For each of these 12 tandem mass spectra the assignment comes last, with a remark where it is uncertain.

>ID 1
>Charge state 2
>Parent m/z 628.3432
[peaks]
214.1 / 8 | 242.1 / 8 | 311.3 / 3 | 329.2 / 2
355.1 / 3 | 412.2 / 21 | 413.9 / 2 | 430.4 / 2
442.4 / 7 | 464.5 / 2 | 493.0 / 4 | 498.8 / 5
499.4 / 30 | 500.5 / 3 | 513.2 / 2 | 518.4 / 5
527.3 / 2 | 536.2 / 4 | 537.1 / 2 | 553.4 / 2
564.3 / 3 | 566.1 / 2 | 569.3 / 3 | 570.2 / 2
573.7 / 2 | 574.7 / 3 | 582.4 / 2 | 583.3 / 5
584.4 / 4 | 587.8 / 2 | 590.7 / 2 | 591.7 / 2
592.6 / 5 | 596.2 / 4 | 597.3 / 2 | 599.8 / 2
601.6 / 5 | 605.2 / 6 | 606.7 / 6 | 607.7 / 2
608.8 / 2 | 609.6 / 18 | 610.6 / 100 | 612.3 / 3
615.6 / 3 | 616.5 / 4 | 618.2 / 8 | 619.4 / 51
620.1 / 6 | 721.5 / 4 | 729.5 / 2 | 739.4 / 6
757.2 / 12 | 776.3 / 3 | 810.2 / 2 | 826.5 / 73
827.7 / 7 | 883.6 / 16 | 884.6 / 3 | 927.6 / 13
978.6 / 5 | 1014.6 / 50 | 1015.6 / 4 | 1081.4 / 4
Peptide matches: {"[Carbamidomethyl]-ALSTPTEPVQR": "moderate"}
Peaks accounted for: 499.4 = y4; 826.5 = y7; 413.9 = y7(2+); 927.6 = y8; 1014.6 = y9; 564.3 = y10(2+); 242.1 = b2; 329.2 = b3; 430.4 = b4; 311.3 = b3-H2O; 412.2 = b4-H2O; 739.4 = b7-H2O; 619.4 = precursor-H2O(2+); 500.5 = y4 13C; 827.7 = y7 13C; 1015.6 = y9 13C

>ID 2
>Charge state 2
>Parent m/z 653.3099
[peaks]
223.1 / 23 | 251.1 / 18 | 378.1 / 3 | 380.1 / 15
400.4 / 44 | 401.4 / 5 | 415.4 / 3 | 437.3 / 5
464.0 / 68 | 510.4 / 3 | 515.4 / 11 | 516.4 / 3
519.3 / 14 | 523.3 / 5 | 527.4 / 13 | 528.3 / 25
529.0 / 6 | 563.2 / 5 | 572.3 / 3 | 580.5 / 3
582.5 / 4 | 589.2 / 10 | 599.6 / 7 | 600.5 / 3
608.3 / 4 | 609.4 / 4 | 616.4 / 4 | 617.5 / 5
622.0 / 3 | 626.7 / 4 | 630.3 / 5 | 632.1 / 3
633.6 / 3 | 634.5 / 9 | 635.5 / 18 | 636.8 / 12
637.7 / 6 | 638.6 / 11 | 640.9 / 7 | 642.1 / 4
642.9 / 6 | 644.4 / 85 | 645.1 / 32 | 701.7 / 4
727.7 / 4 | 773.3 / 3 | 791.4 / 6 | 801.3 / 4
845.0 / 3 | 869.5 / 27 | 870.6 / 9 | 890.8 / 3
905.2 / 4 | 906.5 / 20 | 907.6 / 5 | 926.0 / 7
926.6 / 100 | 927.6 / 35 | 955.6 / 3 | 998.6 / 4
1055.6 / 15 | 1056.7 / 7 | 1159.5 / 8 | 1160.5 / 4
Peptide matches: {"SYEPQE[Carbamidomethyl]DPGVK": "low"}
Peaks accounted for: 400.4 = y4; 515.4 = y5; 415.4 = y7(2+); 926.6 = y8; 464.0 = y8(2+); 1055.6 = y9; 528.3 = y9(2+); 251.1 = b2; 380.1 = b3; 791.4 = b6; 906.5 = b7; 1159.5 = b10; 519.3 = y9-H2O(2+); 223.1 = a2; 644.4 = precursor-H2O(2+); 401.4 = y4 13C; 516.4 = y5 13C; 907.6 = b7 13C; 927.6 = y8 13C; 1056.7 = y9 13C; 1160.5 = b10 13C

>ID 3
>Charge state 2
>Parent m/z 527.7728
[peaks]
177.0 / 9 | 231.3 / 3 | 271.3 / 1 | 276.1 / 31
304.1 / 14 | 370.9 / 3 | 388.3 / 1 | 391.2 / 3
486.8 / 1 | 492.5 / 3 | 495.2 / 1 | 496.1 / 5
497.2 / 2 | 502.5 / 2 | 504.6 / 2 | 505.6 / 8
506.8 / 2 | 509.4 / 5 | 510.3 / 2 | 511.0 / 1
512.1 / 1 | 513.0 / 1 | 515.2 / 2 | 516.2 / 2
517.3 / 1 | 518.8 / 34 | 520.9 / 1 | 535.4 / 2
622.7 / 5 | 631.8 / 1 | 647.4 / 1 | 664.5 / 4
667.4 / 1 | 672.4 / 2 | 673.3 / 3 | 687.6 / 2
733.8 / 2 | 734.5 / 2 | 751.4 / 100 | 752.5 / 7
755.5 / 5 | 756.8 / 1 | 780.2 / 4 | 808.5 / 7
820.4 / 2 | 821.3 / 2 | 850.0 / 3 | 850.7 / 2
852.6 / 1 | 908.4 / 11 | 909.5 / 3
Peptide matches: {"[Carbamidomethyl]-FVSEM[Oxidation]LQK": "high"}
Mass error: +13.8 ppm
Peaks accounted for: 664.5 = y5; 751.4 = y6; 304.1 = b2; 391.2 = b3; 780.2 = b6; 908.4 = b7; 177.0 = a1; 276.1 = a2; 518.8 = precursor-H2O(2+); 752.5 = y6 13C; 909.5 = b7 13C

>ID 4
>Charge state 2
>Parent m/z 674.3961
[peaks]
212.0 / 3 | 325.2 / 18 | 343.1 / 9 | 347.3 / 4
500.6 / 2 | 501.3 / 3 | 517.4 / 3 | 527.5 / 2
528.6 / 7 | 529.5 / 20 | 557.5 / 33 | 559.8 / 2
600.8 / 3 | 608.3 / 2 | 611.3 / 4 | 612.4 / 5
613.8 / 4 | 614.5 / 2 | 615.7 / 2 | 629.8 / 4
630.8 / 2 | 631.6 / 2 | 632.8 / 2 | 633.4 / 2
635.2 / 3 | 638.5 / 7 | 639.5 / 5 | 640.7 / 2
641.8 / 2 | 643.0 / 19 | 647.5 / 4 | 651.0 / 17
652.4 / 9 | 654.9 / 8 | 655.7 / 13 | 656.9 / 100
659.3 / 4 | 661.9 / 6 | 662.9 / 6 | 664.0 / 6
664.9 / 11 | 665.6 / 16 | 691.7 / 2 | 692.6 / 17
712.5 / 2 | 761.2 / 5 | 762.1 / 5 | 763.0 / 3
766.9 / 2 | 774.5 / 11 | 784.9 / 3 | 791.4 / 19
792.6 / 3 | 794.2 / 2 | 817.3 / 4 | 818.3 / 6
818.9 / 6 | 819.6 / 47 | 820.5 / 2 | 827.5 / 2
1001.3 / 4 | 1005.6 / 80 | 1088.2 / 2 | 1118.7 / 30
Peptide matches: {"[Carbamidomethyl]-ATLWYVPLSLK": "moderate"}
Peaks accounted for: 347.3 = y3; 557.5 = y5; 819.6 = y7; 1005.6 = y8; 1118.7 = y9; 343.1 = b3; 529.5 = b4; 692.6 = b5; 791.4 = b6; 638.5 = y6-H2O; 325.2 = b3-H2O; 501.3 = a4; 665.6 = precursor-H2O(2+); 820.5 = y7 13C

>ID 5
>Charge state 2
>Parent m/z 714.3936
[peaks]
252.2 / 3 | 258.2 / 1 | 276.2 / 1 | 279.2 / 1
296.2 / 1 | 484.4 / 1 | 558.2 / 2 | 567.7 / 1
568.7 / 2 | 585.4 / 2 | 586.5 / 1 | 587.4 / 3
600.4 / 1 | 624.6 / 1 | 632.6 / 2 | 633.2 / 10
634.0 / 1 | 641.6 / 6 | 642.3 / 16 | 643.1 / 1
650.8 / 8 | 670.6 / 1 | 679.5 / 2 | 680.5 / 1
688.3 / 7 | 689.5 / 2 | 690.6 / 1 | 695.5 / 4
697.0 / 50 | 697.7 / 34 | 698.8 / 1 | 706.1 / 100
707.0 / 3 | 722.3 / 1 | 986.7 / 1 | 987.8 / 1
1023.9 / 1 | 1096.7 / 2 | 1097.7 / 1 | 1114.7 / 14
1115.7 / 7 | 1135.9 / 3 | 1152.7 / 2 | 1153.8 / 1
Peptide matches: {"[Carbamidomethyl]-QKPQAERKEEK": "moderate", "QK[Carbamidomethyl]PQAERKEEK": "very low"}
Positional isomers that this scan does not fully resolve.
Peaks accounted for (first sequence): 1114.7 = y9; 558.2 = y9(2+); 1152.7 = b9; 641.6 = b10(2+); 1096.7 = y9-H2O; 1135.9 = b9-NH3; 633.2 = b10-NH3(2+); 1097.7 = y9-H2O 13C; 1115.7 = y9 13C; 1153.8 = b9 13C

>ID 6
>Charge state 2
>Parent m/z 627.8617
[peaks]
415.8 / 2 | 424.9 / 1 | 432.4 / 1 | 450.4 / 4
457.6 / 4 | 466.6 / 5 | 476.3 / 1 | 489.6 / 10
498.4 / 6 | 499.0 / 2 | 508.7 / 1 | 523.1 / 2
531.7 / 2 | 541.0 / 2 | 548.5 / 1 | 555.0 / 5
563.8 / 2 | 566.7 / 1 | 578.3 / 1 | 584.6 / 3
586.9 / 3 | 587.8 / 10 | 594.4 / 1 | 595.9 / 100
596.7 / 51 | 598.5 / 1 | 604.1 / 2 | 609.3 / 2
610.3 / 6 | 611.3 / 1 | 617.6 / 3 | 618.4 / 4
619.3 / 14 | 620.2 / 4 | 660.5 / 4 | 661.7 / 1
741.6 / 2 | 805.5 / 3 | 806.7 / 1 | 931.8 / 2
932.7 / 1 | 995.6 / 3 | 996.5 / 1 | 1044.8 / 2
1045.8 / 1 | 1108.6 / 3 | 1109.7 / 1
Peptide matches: {"RVH[Carbamidomethyl]PISTM[Oxidation]IK": "low", "[Carbamidomethyl]-RVHPISTM[Oxidation]IK": "very low"}
Positional isomers that this scan does not fully resolve.
Peaks accounted for (first sequence): 805.5 = y7; 450.4 = b3; 660.5 = b5; 995.6 = b8; 1108.6 = b9; 489.6 = b8-H2O(2+); 661.7 = b5 13C; 806.7 = y7 13C; 996.5 = b8 13C; 1109.7 = b9 13C

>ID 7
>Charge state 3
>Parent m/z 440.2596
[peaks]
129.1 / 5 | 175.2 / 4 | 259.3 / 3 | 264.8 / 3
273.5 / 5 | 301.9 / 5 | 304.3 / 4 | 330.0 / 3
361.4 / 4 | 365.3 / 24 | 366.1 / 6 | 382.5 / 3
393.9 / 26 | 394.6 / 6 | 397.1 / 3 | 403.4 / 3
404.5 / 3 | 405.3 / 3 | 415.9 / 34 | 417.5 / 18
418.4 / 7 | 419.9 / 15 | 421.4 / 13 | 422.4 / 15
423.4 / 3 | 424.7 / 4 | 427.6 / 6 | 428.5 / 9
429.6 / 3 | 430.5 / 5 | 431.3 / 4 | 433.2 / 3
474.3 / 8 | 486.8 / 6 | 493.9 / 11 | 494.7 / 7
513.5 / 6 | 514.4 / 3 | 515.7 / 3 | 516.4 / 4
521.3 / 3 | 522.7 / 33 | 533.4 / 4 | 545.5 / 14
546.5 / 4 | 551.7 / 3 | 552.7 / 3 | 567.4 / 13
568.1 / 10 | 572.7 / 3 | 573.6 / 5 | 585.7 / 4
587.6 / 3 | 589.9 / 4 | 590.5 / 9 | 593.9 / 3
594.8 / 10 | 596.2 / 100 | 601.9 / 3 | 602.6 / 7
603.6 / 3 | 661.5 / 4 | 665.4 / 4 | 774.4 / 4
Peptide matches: {"KFAAD[Carbamidomethyl]AIKLER": "low", "KFAADAIKLE[Carbamidomethyl]R": "very low", "[Carbamidomethyl]-KFAADAIKLER": "very low"}
Positional isomers that this scan does not fully resolve.
Peaks accounted for (first sequence): 175.2 = y1; 304.3 = y2; 417.5 = y3; 545.5 = y4; 365.3 = y6(2+); 522.7 = y9(2+); 596.2 = y10(2+); 590.5 = b5; 661.5 = b6; 546.5 = y4 13C

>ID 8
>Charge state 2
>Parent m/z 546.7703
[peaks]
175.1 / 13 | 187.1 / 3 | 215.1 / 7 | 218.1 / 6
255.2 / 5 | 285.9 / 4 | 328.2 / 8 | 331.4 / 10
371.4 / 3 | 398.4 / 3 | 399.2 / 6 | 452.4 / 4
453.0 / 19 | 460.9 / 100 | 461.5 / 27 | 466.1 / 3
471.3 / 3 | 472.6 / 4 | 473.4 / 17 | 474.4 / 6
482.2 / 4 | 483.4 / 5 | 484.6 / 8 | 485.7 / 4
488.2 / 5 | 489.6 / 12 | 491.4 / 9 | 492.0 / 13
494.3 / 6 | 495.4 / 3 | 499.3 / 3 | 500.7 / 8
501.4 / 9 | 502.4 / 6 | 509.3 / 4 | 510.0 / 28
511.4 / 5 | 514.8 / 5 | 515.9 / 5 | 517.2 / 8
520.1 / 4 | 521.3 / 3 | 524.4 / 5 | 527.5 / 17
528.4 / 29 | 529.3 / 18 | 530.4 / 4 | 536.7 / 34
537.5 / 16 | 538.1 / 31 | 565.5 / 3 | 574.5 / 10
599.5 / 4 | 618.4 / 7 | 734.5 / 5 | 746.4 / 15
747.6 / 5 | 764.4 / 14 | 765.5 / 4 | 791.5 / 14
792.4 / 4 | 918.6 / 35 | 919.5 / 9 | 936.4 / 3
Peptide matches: {"[Carbamidomethyl]-DRAQAFGDR": "low", "D[Carbamidomethyl]RAQAFGDR": "very low"}
Positional isomers that this scan does not fully resolve.
Peaks accounted for (first sequence): 175.1 = y1; 494.3 = y4; 565.5 = y5; 764.4 = y7; 460.9 = y8(2+); 528.4 = b4; 599.5 = b5; 746.4 = b6; 918.6 = b8; 511.4 = b4-NH3; 538.1 = precursor-H2O(2+); 747.6 = b6 13C; 765.5 = y7 13C; 919.5 = b8 13C

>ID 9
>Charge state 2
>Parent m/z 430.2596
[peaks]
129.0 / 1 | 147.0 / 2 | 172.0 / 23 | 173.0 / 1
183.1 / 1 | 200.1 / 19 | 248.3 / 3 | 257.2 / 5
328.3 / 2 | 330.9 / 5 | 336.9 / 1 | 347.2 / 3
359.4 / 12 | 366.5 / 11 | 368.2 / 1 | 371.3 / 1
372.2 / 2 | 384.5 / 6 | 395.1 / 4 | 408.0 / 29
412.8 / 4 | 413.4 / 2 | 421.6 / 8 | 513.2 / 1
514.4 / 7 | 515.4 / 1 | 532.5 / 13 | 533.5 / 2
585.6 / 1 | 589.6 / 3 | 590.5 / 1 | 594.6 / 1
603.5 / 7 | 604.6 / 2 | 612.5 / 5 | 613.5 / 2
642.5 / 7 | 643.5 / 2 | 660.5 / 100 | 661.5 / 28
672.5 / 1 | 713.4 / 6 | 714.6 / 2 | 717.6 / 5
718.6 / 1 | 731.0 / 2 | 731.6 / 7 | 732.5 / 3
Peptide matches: {"[Carbamidomethyl]-AAGAGKVTK": "low"}
Peaks accounted for: 248.3 = y2; 347.2 = y3; 532.5 = y5; 603.5 = y6; 660.5 = y7; 330.9 = y7(2+); 731.6 = y8; 366.5 = y8(2+); 200.1 = b2; 257.2 = b3; 612.5 = b7; 514.4 = y5-H2O; 642.5 = y7-H2O; 714.6 = y8-NH3; 172.0 = a2; 421.6 = precursor-H2O(2+); 533.5 = y5 13C; 604.6 = y6 13C; 613.5 = b7 13C; 661.5 = y7 13C; 732.5 = y8 13C

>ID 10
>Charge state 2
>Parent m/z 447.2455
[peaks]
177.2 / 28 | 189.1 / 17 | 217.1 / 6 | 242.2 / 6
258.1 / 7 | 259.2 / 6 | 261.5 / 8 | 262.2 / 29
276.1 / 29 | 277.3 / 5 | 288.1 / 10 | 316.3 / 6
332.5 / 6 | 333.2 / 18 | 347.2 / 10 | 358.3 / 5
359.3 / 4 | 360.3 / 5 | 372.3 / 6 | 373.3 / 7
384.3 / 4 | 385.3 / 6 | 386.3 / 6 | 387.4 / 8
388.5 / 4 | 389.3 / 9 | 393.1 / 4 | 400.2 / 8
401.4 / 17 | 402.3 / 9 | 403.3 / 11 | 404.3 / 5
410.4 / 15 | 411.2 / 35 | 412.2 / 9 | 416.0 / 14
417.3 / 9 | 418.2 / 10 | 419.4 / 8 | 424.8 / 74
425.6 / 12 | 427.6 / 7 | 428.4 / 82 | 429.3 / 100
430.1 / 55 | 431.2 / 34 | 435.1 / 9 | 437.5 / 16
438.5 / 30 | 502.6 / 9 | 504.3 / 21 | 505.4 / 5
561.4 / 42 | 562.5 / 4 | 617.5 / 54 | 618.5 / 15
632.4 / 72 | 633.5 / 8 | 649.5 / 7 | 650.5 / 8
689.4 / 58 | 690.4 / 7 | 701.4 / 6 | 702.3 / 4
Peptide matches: {"[Carbamidomethyl]-FGALTAEK": "moderate"}
Peaks accounted for: 276.1 = y2; 347.2 = y3; 561.4 = y5; 632.4 = y6; 689.4 = y7; 262.2 = b2; 333.2 = b3; 258.1 = y2-H2O; 177.2 = a1; 438.5 = precursor-H2O(2+); 562.5 = y5 13C; 633.5 = y6 13C; 690.4 = y7 13C

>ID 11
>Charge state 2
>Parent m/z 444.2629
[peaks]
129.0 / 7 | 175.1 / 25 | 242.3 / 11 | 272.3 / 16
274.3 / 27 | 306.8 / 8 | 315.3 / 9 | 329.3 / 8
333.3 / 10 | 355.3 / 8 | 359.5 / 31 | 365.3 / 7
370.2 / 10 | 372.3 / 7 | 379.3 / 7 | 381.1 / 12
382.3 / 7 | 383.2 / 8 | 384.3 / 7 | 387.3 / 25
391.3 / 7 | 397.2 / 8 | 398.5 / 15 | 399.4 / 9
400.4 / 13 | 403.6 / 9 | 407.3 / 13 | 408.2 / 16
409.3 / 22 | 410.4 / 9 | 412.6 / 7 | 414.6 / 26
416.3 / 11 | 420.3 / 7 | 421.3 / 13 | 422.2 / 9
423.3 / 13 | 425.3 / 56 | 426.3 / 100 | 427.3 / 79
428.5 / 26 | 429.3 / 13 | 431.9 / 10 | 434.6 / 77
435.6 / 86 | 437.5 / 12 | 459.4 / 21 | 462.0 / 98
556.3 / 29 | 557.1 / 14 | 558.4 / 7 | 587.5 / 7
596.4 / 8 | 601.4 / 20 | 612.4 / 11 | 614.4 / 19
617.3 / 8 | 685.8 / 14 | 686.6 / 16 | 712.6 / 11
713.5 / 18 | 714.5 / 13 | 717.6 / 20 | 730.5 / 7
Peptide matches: no confident match

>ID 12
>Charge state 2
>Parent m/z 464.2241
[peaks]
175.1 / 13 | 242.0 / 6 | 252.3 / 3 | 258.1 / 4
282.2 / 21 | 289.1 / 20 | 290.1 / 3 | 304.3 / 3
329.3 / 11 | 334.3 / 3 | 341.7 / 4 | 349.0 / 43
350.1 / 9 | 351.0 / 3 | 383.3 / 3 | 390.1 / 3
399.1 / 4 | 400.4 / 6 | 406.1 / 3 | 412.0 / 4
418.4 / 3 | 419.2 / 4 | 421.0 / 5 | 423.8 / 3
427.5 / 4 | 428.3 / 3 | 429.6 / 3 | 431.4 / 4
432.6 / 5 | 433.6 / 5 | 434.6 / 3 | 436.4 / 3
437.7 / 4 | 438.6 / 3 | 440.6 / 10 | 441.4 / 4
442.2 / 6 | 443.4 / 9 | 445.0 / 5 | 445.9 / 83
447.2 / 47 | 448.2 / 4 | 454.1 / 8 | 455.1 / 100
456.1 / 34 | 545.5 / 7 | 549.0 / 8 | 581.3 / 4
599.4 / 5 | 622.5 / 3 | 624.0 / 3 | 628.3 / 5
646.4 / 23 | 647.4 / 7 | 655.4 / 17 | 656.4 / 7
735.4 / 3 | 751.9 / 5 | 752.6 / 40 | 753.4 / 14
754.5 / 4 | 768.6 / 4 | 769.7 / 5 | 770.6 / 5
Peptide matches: {"SH[Carbamidomethyl]TSEGPR": "very low", "[Carbamidomethyl]-SHTSEGPR": "very low"}
Positional isomers that this scan does not fully resolve.
Peaks accounted for (first sequence): 175.1 = y1; 329.3 = y3; 646.4 = y6; 282.2 = b2; 383.3 = b3; 599.4 = b5; 581.3 = b5-H2O; 735.4 = b7-H2O; 455.1 = precursor-H2O(2+); 647.4 = y6 13C

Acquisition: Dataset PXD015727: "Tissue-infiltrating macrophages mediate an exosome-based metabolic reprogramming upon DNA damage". Taxonomy: Mus musculus. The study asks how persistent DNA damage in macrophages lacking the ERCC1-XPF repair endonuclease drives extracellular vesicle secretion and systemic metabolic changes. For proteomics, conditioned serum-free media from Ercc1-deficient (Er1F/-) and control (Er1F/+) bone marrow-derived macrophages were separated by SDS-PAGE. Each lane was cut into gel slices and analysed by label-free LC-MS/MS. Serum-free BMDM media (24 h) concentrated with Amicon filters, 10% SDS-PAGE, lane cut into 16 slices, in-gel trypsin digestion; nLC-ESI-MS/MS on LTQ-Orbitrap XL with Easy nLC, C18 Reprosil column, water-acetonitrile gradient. Digest: trypsin. MS2 resolution: low (0.5 m/z tolerance).